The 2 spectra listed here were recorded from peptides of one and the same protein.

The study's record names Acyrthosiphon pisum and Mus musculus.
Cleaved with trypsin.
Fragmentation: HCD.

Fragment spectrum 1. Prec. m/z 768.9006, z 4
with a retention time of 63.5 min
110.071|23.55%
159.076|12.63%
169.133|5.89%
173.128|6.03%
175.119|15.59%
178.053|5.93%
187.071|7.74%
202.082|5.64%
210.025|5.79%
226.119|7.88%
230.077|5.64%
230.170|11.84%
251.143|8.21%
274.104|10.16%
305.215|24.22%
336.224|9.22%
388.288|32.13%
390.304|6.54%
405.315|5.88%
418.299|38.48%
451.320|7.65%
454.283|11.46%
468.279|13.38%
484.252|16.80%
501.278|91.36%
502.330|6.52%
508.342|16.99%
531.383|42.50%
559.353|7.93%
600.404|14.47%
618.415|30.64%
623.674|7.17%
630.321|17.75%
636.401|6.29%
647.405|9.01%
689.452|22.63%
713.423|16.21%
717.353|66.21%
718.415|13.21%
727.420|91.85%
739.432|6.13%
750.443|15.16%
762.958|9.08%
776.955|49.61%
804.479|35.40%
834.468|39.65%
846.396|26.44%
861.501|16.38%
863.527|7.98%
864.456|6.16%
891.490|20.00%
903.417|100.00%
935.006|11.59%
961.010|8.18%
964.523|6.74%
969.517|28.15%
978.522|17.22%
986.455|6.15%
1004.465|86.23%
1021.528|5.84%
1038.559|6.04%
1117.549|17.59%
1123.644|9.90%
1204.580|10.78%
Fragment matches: 175.12 = y1, 501.28 = y4, 251.14 = y4++, 630.32 = y5, 717.35 = y6, 846.40 = y7, 903.42 = y8, 1004.47 = y9, 1117.55 = y10, 1204.58 = y11, 418.30 = b1, 531.38 = b2, 618.42 = b3, 689.45 = b4, 804.48 = b5, 861.50 = b6, 1021.53 = b7, 727.42 = b8++, 776.96 = b9++, 834.47 = b10++, 891.49 = b11++, 935.01 = b12++, 978.52 = b13++, 484.25 = y4-NH3, 986.46 = y9-H2O, 600.40 = b3-H2O, 718.42 = b8-H2O++, 969.52 = b13-H2O++, 390.30 = a1, 159.08 = int. SA, 187.07 = int. AN[Deamidated], 202.08 = int. NS, 226.12 = int. PQ, 230.08 = int. DN, 274.10 = int. SAN[Deamidated], 647.41 = int. K[TMTpro]VD, 305.22 = cleaved tag
Proposed peptide: [TMTpro]-IISAN[Deamidated]GC[Carbamidomethyl]K[TMTpro]VDNSSLTGESEPQTR
Chance of being right: 99%

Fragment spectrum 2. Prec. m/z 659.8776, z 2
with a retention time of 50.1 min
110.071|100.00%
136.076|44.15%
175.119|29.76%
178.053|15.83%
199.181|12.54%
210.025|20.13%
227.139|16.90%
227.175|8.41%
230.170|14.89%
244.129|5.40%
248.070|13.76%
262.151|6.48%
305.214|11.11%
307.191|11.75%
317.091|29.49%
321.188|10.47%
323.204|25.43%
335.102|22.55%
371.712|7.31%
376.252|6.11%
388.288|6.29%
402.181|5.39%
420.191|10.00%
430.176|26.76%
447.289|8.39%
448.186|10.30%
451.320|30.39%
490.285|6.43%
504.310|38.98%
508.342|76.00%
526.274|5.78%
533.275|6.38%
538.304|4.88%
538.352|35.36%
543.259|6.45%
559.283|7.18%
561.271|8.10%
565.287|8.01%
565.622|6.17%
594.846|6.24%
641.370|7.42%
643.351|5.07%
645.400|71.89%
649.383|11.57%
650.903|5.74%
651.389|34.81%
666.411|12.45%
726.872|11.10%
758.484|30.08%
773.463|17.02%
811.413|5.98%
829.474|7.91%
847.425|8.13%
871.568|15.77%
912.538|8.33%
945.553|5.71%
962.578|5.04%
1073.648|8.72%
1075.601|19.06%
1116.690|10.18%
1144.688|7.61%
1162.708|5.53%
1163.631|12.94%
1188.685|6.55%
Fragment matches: 451.32 = y1, 508.34 = y2, 645.40 = y3, 758.48 = y4, 871.57 = y5, 248.07 = b2, 335.10 = b3, 448.19 = b4, 561.27 = b5, 811.41 = b7, 317.09 = b3-H2O, 430.18 = b4-H2O, 543.26 = b5-H2O, 420.19 = a4, 533.28 = a5, 199.18 = int. IL-CO, 227.18 = int. IL, 110.07 = immonium H, 305.21 = cleaved tag
Proposed peptide: C[Carbamidomethyl]SSILLHGK[TMTpro]
Chance of being right: 99%

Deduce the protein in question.
Sodium/potassium-transporting ATPase subunit alpha-1 (Atp1a1, Q8VDN2, Mus musculus).

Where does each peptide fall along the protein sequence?
IISANGCKVDNSSLTGESEPQTR (205-227), CSSILLHGK (518-526).

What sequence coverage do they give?
The sequence coverage is 32 of 1023 residues, equal to 3%.